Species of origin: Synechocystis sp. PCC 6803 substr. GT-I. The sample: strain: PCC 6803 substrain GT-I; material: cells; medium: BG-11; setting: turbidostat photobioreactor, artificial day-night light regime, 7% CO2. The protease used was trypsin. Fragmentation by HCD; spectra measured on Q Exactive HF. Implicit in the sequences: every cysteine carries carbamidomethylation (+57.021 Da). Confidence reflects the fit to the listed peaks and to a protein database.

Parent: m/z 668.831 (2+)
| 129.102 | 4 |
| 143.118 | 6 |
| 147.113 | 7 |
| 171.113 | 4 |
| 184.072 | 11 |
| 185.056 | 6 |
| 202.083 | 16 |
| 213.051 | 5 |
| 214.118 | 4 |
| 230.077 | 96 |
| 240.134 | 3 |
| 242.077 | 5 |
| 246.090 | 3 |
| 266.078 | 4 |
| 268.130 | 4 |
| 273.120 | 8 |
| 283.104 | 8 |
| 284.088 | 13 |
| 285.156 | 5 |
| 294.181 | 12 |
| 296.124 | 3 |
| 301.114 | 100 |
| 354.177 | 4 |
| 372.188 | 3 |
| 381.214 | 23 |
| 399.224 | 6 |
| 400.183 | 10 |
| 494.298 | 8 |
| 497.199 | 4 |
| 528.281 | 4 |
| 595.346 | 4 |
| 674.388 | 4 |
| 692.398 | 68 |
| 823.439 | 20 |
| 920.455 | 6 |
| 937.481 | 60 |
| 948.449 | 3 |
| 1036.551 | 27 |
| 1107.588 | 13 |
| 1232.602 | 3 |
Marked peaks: 147.113 y1 +K, 294.181 y2 +F, 381.214 y3 +S, 494.298 y4 +L, 595.346 y5 +T, 692.398 y6 +P, 823.439 y7 +M, 937.481 y8 +N, 1036.551 y9 +V, 1107.588 y10 +A, 230.077 b2 +ND, 301.114 b3 +A, 400.183 b4 +V, 129.102 y1-H2O, 674.388 y6-H2O, 920.455 y8-NH3, 213.051 b2-NH3, 283.104 b3-H2O, 284.088 b3-NH3, 497.199 b5-NH3, 202.083 a2, 273.120 a3, 372.188 a4, 143.118 internal AV-CO, 171.113 internal AV, 214.118 internal VN, 246.090 internal NM, 285.156 internal AVN, 399.224 internal PTLS
Best match: NDAVNMPTLSFK (99%)
Chemical formula: C58H93N15O19S; Source protein: Threonine synthase (thrC, P73711); Protein positions: 110-121; Taxon: Synechocystis sp.; Residues whose order the peaks leave open: N1-D2